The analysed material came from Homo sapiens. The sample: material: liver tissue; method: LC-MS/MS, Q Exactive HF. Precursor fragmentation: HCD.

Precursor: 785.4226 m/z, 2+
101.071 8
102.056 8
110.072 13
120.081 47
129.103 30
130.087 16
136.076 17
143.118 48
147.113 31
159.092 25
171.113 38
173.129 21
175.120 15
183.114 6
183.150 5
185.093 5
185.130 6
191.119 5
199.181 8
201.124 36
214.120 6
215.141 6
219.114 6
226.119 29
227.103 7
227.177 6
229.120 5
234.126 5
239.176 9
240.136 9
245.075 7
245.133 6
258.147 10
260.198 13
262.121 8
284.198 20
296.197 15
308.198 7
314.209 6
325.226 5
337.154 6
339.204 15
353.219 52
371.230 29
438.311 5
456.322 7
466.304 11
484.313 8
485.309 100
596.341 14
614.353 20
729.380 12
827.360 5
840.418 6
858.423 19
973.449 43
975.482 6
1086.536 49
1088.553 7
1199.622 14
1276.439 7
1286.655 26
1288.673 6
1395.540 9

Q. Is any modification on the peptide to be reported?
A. No reportable modification.

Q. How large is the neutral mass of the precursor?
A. Using (m/z − 1.00728) × 2, the mass is 1568.831 Da.

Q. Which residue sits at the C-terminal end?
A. Lysine (K).

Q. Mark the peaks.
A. 101.071 immonium Q; 102.056 immonium E; 129.103 y1-H2O; 130.087 y1-NH3; 143.118 a2; 147.113 y1; 171.113 b2; 173.129 int. IS-CO; 183.114 int. IS-H2O; 199.181 int. II-CO; 201.124 int. IS; 226.119 int. PQ; 227.103 int. EP; 227.177 int. II; 229.120 int. LD; 245.075 int. DE; 260.198 y2; 284.198 b3; 296.197 int. IIS-H2O; 314.209 int. IIS; 339.204 int. PQL; 353.219 b4-H2O; 371.230 b4; 456.322 a5; 466.304 b5-H2O; 484.313 b5; 485.309 y4; 596.341 y5-H2O; 614.353 y5; 729.380 y6; 840.418 y7-H2O; 858.423 y7; 973.449 y8; 1086.536 y9; 1199.622 y10; 1286.655 y11

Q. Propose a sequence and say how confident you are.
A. GIISLLDEDEPQLK - confident, 99%

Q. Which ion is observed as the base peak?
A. What appears at m/z 485.309 is y4, namely the last 4 residues (PQLK), charge 1+.

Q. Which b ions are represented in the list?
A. b2, b3, b4 and b5.